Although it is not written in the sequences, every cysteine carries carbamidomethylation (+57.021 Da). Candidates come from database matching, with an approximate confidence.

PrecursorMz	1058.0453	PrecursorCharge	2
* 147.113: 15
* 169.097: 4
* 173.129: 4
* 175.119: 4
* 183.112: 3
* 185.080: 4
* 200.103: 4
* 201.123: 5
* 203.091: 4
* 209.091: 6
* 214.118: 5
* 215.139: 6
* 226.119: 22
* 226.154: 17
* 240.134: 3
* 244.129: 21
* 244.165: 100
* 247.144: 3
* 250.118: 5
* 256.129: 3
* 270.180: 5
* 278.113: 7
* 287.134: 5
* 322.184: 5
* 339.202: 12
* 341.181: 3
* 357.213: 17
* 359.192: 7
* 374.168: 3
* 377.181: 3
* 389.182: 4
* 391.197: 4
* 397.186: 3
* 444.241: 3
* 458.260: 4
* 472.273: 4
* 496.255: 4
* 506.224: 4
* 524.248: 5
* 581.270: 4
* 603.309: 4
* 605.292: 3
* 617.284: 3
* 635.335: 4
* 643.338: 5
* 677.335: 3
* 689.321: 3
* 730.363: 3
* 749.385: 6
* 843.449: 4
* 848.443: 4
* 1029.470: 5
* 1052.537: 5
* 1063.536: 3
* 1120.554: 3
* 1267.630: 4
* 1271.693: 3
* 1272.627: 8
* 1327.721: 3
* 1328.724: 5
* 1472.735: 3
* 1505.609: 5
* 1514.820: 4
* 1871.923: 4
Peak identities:
y1 147.113
y2 244.165
y3 359.192
y4 472.273
y5 635.335
y6 749.385
y7 848.443
y9 1052.537
y11 1272.627
y13 1472.735
b2 244.129
b3 357.213
b4 458.260
b6 643.338
b7 730.363
b8 843.449
b10 1063.536
b11 1120.554
b12 1267.630
b17 1871.923
y2-H2O 226.154
y3-H2O 341.181
b2-H2O 226.119
b3-H2O 339.202
internal SL-CO 173.129
internal SL-H2O 183.112
internal SL 201.123
internal VN 214.118
internal IT 215.139
internal FV 247.144
internal NY-CO 250.118
internal NY 278.113
internal TGQ 287.134
internal TGQS 374.168
internal VNY 377.181
internal NYI 391.197
internal NYID 506.224
internal FVNY 524.248
Possible peptides: {"DKITGQSLGYGFVNYIDPK": 0.99}
Modifications: none
Elemental formula: C97H147N23O30
Error: +3.6 ppm
Intensity explained: 77%
Bond coverage: 15 of 18
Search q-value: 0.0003
Precursor neutral mass: 2114.076 Da

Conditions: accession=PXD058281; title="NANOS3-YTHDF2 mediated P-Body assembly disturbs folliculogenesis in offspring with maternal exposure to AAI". Source organism: Mus musculus. Proteins were cut into peptides with trypsin. Spectra were recorded on Q Exactive HF using HCD fragmentation.